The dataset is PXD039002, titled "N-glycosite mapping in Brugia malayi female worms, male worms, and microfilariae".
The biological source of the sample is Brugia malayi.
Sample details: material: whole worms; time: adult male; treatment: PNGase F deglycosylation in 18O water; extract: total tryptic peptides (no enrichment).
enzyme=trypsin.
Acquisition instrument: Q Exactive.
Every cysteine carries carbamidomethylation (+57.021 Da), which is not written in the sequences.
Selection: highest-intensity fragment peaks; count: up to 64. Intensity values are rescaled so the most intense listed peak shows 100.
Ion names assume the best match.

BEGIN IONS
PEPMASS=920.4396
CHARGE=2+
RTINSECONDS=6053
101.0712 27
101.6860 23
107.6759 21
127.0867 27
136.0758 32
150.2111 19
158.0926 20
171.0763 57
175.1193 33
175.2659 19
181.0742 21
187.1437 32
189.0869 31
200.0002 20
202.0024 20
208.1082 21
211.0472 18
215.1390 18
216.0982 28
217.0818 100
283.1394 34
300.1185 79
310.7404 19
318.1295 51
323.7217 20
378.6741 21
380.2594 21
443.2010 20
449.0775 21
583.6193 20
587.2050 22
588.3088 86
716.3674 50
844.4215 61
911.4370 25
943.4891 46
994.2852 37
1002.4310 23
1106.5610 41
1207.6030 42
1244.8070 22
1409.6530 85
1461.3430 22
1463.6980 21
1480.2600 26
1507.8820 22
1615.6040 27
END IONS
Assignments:
- 101.0712: Imm-Q
- 136.0758: Imm-Y
- 158.0926: y1-NH3
- 175.1193: y1
- 187.1437: TI-CO internal
- 189.0869: a2
- 215.1390: TI internal
- 216.0982: SQ internal
- 217.0818: b2
- 300.1185: b3-H2O
- 318.1295: b3
- 588.3088: y5
- 716.3674: y6
- 844.4215: y7
- 911.4370: p-H2O^2
- 943.4891: y8
- 1106.5610: y9
- 1207.6030: y10
- 1409.6530: y12
Assignment: TDTISDTYVQQPTSQR
P(correct): 99%
Next best: n/a
Mods: none | Molecular formula: C76H122N22O31 | Intensity explained: 57% | Bond coverage: 10 of 15 | Measured neutral mass: 1838.865 Da